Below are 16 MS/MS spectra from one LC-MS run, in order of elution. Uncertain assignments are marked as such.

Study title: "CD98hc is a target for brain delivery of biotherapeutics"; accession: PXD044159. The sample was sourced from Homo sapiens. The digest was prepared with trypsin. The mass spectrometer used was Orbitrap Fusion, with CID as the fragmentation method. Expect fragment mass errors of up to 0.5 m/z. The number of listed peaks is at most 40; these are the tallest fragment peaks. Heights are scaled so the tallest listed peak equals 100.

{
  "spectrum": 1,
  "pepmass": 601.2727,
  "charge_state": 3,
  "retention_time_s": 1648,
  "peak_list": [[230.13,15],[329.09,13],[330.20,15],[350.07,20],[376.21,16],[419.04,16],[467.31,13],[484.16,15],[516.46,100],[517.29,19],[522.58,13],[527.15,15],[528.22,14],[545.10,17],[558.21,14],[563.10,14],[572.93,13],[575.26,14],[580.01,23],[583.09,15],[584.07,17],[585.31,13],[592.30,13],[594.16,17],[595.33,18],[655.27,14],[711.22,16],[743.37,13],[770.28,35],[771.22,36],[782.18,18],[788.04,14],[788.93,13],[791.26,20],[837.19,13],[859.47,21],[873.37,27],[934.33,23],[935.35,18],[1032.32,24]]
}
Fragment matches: none made
Best hit: no confident match

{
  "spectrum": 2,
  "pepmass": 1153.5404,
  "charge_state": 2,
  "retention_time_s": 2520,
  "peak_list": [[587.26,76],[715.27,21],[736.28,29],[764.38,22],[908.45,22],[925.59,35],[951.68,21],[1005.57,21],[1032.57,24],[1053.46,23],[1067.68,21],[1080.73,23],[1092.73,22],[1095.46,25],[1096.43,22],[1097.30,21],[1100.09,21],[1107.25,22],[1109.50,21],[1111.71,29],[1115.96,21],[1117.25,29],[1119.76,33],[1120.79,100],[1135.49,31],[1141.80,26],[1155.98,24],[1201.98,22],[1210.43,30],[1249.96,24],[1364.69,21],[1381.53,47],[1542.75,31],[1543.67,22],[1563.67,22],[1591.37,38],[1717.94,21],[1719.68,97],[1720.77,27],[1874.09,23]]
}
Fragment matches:
ion	m/z
b15	1719.68
y4	587.26
b12	1381.53
b14	1591.37
y7	925.59
y13	1542.75
b10	1210.43
a6	736.28
b15 iso1	1720.77
a9	1053.46
y13 iso1	1543.67
b6	764.38
y7-NH3	908.45
a14	1563.67
y5	715.27
Best hit: RC(cam)ESC(cam)APGYEGNPIQPGGK(tmt)
Posterior probability: 0.90

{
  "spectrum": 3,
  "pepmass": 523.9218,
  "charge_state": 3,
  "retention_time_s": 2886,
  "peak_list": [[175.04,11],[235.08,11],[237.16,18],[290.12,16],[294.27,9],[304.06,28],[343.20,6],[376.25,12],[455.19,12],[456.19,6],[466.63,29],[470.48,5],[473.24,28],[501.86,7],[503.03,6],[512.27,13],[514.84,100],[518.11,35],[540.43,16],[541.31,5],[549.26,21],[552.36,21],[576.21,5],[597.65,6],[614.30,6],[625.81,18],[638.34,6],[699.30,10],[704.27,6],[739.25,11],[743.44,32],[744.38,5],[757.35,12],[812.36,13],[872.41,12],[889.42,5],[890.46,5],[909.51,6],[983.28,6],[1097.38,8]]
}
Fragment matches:
ion	m/z
p-H2O^3+	518.11
y9^3+	466.63
y2	473.24
y7^2+	552.36
b9^2+	549.26
y8^2+	625.81
y2^2+	237.16
b9-H2O^2+	540.43
y2-H2O	455.19
y1	376.25
y10^2+	757.35
y9^2+ or y4-NH3	699.30
y3^2+	294.27
b9	1097.38
b8	983.28
b10^2+	597.65
Best hit: GDFFYHSENPK(tmt)
Posterior probability: 0.99

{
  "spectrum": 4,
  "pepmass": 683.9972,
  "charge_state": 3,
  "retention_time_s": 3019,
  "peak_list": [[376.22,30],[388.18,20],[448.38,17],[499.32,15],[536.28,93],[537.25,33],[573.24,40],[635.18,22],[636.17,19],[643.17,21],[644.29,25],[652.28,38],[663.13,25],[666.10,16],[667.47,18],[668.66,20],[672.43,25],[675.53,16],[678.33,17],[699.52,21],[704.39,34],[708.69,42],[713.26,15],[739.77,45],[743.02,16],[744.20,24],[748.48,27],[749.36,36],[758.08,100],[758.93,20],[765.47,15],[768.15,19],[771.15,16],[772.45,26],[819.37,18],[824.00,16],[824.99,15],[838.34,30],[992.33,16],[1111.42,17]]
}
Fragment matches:
ion	m/z
b14^2+	758.08
y2	536.28
b13^2+	708.69
y11^2+	749.36
y2 iso1	537.25
b15^2+	838.34
y1	376.22
y4	748.48
b13-H2O^2+	699.52
p-H2O^3+	678.33
y5^2+	448.38
Best hit: SSEHINEGETAM(ox)LVC(cam)K(tmt)
Posterior probability: 0.75

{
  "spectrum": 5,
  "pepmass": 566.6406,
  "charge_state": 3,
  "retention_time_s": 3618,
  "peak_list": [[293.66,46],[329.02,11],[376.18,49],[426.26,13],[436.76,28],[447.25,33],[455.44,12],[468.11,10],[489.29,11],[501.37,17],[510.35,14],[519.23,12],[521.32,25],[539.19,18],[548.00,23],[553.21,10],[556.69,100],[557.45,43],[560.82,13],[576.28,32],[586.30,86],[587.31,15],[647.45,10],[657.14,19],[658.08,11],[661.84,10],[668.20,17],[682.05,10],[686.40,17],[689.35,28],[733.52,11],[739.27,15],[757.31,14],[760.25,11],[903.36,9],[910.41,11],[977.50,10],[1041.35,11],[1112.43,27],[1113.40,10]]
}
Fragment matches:
ion	m/z
b10^2+	556.69
y3	586.30
y1	376.18
y3^2+	293.66
b10	1112.43
b9^2+	521.32
y4	657.14
y3 iso1	587.31
p-H2O^3+	560.82
b8	910.41
y2	489.29
b9	1041.35
y4 iso1	658.08
b10 iso1	1113.40
b12^2+	661.84
Best hit: HLVESTNEMAPLK(tmt)
Posterior probability: 0.85

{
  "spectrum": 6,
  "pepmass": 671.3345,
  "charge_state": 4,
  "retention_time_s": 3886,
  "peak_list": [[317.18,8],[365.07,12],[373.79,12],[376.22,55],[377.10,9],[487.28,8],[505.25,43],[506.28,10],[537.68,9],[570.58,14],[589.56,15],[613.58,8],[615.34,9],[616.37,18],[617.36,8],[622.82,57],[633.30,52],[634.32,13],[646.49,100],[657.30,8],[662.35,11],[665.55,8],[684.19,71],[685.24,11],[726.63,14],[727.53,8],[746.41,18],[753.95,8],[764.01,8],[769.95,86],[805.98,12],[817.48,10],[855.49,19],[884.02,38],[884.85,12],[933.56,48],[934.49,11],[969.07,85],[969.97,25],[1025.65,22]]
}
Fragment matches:
ion	m/z
b17^3+	646.49
b20^3+	769.95
b17^2+	969.07
b11^2+ or b18^3+	684.19
b16^3+	622.82
y1	376.22
y3	633.30
b16^2+	933.56
y2	505.25
b15^2+	884.02
b18^2+	1025.65
b14^2+	855.49
y3-NH3	616.37
y4	746.41
y3 iso1	634.32
b13^2+	805.98
y4^2+	373.79
y2 iso1	506.28
y5	817.48
b13^3+	537.68
y3-H2O	615.34
y1 iso1	377.10
y3^2+	317.18
y2-H2O or y7^2+	487.28
y3-NH3 iso1	617.36
Best hit: HIDC(cam)AHVYQNENEVGVAIQEK(tmt)
Posterior probability: 0.90

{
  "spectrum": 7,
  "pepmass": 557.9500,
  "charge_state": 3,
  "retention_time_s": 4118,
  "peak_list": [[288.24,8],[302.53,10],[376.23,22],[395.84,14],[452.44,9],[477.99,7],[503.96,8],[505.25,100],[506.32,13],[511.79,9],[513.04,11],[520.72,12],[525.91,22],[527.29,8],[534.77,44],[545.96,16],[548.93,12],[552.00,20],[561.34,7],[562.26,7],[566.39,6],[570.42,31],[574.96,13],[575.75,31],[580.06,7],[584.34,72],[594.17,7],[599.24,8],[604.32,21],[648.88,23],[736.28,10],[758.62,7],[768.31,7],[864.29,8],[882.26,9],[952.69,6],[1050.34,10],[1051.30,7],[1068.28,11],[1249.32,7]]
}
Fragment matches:
ion	m/z
y2	505.25
b9^2+	584.34
b8^2+	534.77
b9-H2O^2+ or b9-NH3^2+	575.75
b10^2+	648.88
y1	376.23
b8-H2O^2+	525.91
y3	604.32
p-H2O^3+	552.00
y4^2+	395.84
y2 iso1	506.32
y7^2+	574.96
b8	1068.28
b8-H2O	1050.34
b7	882.26
b7-H2O	864.29
b6	768.31
b8-H2O iso1	1051.30
Best hit: EQEHMINWVEK(tmt)
Posterior probability: 0.99

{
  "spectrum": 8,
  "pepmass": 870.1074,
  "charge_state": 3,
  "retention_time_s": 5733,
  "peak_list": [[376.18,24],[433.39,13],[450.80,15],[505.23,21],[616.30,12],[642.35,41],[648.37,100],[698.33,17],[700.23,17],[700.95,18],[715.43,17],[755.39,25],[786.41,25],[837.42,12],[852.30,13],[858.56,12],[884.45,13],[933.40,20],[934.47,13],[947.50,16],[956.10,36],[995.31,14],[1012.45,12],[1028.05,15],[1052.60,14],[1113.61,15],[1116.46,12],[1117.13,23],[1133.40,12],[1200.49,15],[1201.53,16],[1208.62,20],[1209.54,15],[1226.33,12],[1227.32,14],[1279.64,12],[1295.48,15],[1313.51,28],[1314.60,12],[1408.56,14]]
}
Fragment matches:
ion	m/z
y3	642.35
b6	786.41
y4	755.39
y1	376.18
y2	505.23
b7	933.40
b9	1208.62
y10^2+	700.23
y16^3+ or b5-NH3	698.33
b5	715.43
y7	1113.61
b9 iso1	1209.54
y8	1200.49
b7 iso1	934.47
y5	884.45
b10	1279.64
y6	1012.45
b4	616.30
b18^2+	1116.46
Best hit: (tmt)-DVATVAFC(cam)DAQSTQEIHEK(tmt) via the M+1 peak
Posterior probability: 0.85

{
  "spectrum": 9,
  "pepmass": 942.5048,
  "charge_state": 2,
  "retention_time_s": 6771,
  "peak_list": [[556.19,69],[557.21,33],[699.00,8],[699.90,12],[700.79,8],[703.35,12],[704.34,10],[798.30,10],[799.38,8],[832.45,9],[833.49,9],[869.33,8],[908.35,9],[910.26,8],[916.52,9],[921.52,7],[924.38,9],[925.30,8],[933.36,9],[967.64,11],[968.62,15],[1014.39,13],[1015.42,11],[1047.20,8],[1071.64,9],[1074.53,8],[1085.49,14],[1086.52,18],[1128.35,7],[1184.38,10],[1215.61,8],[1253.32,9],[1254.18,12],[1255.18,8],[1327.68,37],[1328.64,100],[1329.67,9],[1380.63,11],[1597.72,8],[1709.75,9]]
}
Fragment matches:
ion	m/z
y12	1328.64
b4	556.19
b4 iso1	557.21
y10	1086.52
y9	1015.42
b12	1380.63
b6	798.30
y12 iso1	1329.67
p-H2O^2+	933.36
b15	1709.75
y11	1215.61
b7	869.33
y15	1597.72
Best hit: (tmt)-GPGDLEAPSN(deam)LVISER
Posterior probability: 0.35

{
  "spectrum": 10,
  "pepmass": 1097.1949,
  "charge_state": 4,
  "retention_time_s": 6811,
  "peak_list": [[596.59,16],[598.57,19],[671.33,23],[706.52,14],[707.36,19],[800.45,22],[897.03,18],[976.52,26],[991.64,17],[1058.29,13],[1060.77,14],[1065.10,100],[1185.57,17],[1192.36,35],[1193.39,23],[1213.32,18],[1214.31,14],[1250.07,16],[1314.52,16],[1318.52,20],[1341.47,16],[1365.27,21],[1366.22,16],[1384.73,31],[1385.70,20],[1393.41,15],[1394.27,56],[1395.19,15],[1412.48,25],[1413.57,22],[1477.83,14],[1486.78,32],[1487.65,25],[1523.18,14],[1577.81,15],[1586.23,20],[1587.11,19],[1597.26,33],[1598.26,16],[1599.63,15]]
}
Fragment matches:
ion	m/z
y9	1192.36
y23^2+	1486.78
y22-H2O^2+	1384.73
y15^2+	976.52
b11	1412.48
y9 iso1	1193.39
b10^2+	671.33
b11 iso1	1413.57
y21^2+	1365.27
y26^2+	1586.23
b4	707.36
b8	1213.32
y18^2+	1185.57
y23^3+	991.64
y9^2+	596.59
y20^2+	1314.52
b10	1341.47
y19^2+	1250.07
y22^2+	1393.41
b8 iso1	1214.31
Best hit: (tmt)-MDAC(cam)C(cam)C(cam)SVGAAWGTEEC(cam)EEC(cam)PMRNTPEYEELC(cam)PR via the M+2 peak
Posterior probability: 0.90

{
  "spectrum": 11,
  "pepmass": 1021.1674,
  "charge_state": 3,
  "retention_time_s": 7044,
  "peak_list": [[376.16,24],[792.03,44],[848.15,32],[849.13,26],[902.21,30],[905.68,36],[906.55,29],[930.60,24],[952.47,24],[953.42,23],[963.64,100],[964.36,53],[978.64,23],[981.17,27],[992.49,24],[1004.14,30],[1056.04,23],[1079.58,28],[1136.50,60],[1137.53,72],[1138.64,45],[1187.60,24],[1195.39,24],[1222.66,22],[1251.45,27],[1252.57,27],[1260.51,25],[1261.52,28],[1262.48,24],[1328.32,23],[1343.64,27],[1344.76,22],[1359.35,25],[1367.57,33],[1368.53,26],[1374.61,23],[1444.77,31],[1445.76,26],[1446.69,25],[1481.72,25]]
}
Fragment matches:
ion	m/z
b16^2+	963.64
y9	1136.50
b13^2+	792.03
b15^2+	905.68
y24^2+	1367.57
b14^2+	848.15
b10	1261.52
y8	1079.58
b24^2+	1343.64
y10	1251.45
y10 iso1	1252.57
b10 iso1	1262.48
y1	376.16
b11	1374.61
Best hit: (tmt)-VELC(cam)AQ(deam)GSADLAHLDDGPYEAGGEK(tmt)
Posterior probability: 0.50

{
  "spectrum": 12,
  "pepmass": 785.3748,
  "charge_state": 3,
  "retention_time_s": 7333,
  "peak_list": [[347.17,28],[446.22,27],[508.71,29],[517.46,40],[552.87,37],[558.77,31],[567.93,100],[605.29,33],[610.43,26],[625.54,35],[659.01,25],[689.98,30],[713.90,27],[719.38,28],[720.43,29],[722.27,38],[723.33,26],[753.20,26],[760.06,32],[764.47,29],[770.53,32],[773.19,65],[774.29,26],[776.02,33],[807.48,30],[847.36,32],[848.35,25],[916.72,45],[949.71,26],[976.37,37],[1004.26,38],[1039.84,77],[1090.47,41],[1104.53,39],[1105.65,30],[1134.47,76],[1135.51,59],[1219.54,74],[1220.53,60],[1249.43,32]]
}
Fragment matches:
ion	m/z
y10^2+	567.93
b17^2+	1039.84
y10	1134.47
b9	1219.54
b9 iso1	1220.53
y10 iso1	1135.51
b18^2+	1090.47
b8	1104.53
y6	722.27
b6	976.37
y11^2+	625.54
b3	605.29
y11	1249.43
b12^2+	760.06
b5	847.36
b13-H2O^2+	807.48
b8 iso1	1105.65
b4	719.38
y3	347.17
y4	446.22
b9^2+	610.43
b10^2+	659.01
Best hit: (tmt)-DFLNQEGADPDSIEM(ox)VATR via the M+1 peak
Posterior probability: 0.70

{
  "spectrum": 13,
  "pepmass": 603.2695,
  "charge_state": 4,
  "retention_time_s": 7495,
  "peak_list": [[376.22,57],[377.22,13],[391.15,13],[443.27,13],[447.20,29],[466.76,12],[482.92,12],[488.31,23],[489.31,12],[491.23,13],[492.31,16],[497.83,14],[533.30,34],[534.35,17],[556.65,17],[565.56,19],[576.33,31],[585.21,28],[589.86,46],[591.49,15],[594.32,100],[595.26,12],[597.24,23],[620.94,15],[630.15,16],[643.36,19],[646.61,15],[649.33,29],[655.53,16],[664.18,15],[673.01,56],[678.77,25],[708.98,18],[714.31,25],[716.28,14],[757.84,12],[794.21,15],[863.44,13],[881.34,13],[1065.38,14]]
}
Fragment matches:
ion	m/z
y1	376.22
y10^2+	673.01
b10^2+	533.30
b11^2+	576.33
y2	447.20
b13^2+	714.31
y11^2+	708.98
y7^2+	492.31
b7	794.21
b10	1065.38
b8	881.34
y1 iso1	377.22
y5^2+	391.15
b14^2+	757.84
Best hit: SGEEDFESLASQFSDC(cam)SSAK(tmt)
Posterior probability: 0.99

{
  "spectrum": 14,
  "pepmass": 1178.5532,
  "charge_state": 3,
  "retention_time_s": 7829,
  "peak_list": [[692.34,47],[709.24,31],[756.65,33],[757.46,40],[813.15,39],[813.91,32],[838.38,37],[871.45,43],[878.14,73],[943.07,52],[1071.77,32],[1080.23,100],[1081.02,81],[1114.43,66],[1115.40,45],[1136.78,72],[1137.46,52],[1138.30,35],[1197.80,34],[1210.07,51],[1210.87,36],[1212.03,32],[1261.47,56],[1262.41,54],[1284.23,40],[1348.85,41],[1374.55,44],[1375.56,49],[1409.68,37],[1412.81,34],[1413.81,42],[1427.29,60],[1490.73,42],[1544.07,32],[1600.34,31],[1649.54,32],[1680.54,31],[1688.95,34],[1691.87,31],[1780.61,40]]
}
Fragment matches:
ion	m/z
b14^2+	1080.23
b11^2+	878.14
b15^2+	1136.78
y9	1114.43
y10	1261.47
y10 iso1	1262.41
b16^2+	1210.07
b8^2+	692.34
y9 iso1	1115.40
y11	1374.55
y7	838.38
b19^2+	1412.81
y13	1649.54
y6	709.24
Best hit: (tmt)-EK(tmt)PPC(cam)NAQELEEC(cam)DIFFEESSSLC(cam)R via the M+1 peak
Posterior probability: 0.40
Alternatives: (tmt)-EK(tmt)PPC(cam)N(deam)AQELEEC(cam)DIFFEESSSLC(cam)R 0.30; (tmt)-EK(tmt)PPC(cam)NAQ(deam)ELEEC(cam)DIFFEESSSLC(cam)R 0.15

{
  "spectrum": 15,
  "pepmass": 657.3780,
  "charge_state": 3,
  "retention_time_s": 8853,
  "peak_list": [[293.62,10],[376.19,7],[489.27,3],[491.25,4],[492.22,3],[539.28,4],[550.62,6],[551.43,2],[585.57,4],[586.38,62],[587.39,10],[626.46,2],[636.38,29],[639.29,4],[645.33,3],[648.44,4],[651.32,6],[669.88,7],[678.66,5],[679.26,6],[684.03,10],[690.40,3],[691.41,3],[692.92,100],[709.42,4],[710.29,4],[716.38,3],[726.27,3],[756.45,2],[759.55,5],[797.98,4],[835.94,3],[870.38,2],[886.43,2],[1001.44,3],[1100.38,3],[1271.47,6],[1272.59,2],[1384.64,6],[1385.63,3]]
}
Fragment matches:
ion	m/z
b11^2+	692.92
y3	586.38
b10^2+	636.38
y3^2+	293.62
y3 iso1	587.39
b11-H2O^2+	684.03
y1	376.19
b11	1384.64
b10	1271.47
b8	1100.38
y2	489.27
b11 iso1	1385.63
b7	1001.44
y6	870.38
b10 iso1	1272.59
b6	886.43
y5	756.45
Best hit: (tmt)-EGDEILDVNGIPIK(tmt)
Posterior probability: 0.90

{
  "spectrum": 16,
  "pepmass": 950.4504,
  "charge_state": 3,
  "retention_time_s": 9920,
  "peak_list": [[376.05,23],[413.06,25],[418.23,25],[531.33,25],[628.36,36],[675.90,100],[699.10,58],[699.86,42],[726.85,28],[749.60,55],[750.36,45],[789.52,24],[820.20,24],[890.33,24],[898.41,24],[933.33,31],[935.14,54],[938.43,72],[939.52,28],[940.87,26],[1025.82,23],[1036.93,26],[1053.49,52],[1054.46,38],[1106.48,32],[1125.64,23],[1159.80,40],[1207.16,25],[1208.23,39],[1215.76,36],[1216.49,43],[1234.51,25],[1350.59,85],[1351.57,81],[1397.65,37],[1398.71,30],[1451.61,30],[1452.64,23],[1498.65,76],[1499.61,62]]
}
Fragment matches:
ion	m/z
y11^2+	675.90
y11	1350.59
y11 iso1	1351.57
b11	1498.65
y7	938.43
b11 iso1	1499.61
b11^2+	749.60
y8	1053.49
b18^2+	1159.80
y8 iso1	1054.46
b10	1397.65
b4	628.36
b8	1106.48
y12	1451.61
b10 iso1	1398.71
y7 iso1	939.52
y4	531.33
b19-H2O^2+	1207.16
b9	1234.51
y3	418.23
b6	890.33
b14^2+	898.41
b12-H2O^2+	789.52
y12 iso1	1452.64
Best hit: (tmt)-DALVDFSEQYTPEADPYFIQDR via the M+1 peak
Posterior probability: 0.30
Alternatives: (tmt)-DALVDFSEQ(deam)YTPEADPYFIQDR 0.25